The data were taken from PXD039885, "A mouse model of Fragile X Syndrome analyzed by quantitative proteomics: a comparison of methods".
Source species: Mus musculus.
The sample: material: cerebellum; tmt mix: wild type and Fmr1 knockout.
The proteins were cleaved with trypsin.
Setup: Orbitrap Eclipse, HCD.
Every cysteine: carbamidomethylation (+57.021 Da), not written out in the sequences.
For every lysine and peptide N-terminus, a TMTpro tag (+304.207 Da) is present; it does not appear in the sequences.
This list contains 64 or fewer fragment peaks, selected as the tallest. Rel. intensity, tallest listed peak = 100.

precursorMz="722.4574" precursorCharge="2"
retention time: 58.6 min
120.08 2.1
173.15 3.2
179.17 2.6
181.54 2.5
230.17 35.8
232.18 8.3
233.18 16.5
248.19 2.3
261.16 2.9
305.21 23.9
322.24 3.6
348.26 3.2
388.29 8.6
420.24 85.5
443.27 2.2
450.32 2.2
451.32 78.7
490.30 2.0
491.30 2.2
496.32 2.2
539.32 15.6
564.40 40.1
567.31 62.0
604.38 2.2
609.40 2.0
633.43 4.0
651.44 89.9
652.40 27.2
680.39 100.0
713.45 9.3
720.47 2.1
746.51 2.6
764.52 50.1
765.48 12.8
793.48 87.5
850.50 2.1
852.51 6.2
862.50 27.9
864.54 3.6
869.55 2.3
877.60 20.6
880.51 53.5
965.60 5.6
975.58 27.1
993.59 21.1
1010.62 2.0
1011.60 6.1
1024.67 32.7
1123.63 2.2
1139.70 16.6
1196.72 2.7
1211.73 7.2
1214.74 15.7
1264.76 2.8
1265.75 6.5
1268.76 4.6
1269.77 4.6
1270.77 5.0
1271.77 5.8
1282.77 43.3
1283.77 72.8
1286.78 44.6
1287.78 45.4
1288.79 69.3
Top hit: DFLLSLK
P(correct): 0.99
Bonds covered: 6 of 6
Organism: Mus musculus
Neutral mass: 1442.900 Da
Stretches of unproven order: none
Ions assigned:
120.08 2.1 imm. F
173.15 3.2 unknown
179.17 2.6 unknown
181.54 2.5 unknown
230.17 35.8 unknown
232.18 8.3 unknown
233.18 16.5 unknown
248.19 2.3 unknown
261.16 2.9 FL internal
305.21 23.9 cleaved tag
322.24 3.6 unknown
348.26 3.2 unknown
388.29 8.6 unknown
420.24 85.5 b1
443.27 2.2 unknown
450.32 2.2 unknown
451.32 78.7 y1
490.30 2.0 unknown
491.30 2.2 unknown
496.32 2.2 unknown
539.32 15.6 a2
564.40 40.1 y2
567.31 62.0 b2
604.38 2.2 unknown
609.40 2.0 unknown
633.43 4.0 y3-H2O
651.44 89.9 y3
652.40 27.2 a3
680.39 100.0 b3
713.45 9.3 precursor-H2O++
720.47 2.1 unknown
746.51 2.6 y4-H2O
764.52 50.1 y4
765.48 12.8 a4
793.48 87.5 b4
850.50 2.1 unknown
852.51 6.2 a5
862.50 27.9 b5-H2O
864.54 3.6 unknown
869.55 2.3 unknown
877.60 20.6 y5
880.51 53.5 b5
965.60 5.6 a6
975.58 27.1 b6-H2O
993.59 21.1 b6
1010.62 2.0 unknown
1011.60 6.1 unknown
1024.67 32.7 y6
1123.63 2.2 unknown
1139.70 16.6 unknown
1196.72 2.7 unknown
1211.73 7.2 unknown
1214.74 15.7 unknown
1264.76 2.8 unknown
1265.75 6.5 unknown
1268.76 4.6 unknown
1269.77 4.6 unknown
1270.77 5.0 unknown
1271.77 5.8 unknown
1282.77 43.3 unknown
1283.77 72.8 unknown
1286.78 44.6 unknown
1287.78 45.4 unknown
1288.79 69.3 unknown